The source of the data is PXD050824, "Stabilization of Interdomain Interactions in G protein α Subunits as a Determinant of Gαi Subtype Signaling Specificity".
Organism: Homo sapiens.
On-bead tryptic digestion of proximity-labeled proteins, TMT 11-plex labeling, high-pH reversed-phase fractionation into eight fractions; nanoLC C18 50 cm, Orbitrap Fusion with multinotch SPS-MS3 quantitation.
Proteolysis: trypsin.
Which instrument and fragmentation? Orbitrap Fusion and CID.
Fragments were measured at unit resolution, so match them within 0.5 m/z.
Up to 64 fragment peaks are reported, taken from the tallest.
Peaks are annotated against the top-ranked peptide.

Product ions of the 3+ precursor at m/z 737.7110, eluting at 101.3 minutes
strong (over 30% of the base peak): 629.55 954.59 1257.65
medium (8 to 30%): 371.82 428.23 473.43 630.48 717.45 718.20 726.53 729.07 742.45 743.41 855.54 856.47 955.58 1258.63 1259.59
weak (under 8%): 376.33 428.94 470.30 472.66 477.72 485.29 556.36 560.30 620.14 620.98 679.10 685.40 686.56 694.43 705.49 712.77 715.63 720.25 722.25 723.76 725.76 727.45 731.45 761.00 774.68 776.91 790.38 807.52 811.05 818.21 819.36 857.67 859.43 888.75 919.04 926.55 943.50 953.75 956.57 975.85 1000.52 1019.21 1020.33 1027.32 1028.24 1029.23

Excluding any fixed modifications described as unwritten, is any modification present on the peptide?
Yes. Modification(s): a TMT 6/10/11-plex tag on the N-terminus, carbamidomethylation on C10 and carbamidomethylation on C14.

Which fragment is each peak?
m/z 470.30: y4+
m/z 743.41: y6+
m/z 856.47: y7+
m/z 943.50: y8+
m/z 1000.52: y9+
m/z 1257.65: y11+
m/z 629.55: y11++
m/z 485.29: b3+
m/z 556.36: b4+
m/z 685.40: b5+
m/z 742.45: b6+
m/z 371.82: b6++
m/z 855.54: b7+
m/z 954.59: b8+
m/z 1019.21: b18++
m/z 955.58: b8+ iso1
m/z 1258.63: y11+ iso1

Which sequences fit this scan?
- [TMT6plex]-SPAAEGLVPC[Carbamidomethyl]GSLC[Carbamidomethyl]IAHSR | very strong, 99%

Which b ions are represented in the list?
b3, b4, b5, b6, b7, b8 and b18.

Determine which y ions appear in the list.
y4, y6, y7, y8, y9 and y11.

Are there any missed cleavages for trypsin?
None present.